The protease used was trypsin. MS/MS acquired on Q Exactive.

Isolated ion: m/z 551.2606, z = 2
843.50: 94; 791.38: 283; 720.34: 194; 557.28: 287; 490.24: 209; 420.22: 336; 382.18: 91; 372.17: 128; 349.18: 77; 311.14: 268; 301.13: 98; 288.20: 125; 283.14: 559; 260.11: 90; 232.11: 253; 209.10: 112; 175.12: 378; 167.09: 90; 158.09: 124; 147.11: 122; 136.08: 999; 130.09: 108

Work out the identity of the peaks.
imm. Y = 136.08 | y1-NH3 = 158.09 | y1 = 175.12 | internal-HA = 209.10 | a2 = 283.14 | internal-YH = 301.13 | b2 = 311.14 | y3 = 349.18 | internal-AYH = 372.17 | b3 = 382.18 | y4 = 420.22 | y5 = 557.28 | y6 = 720.34 | y7 = 791.38

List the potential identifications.
YFAYHASSR
Match confidence: firm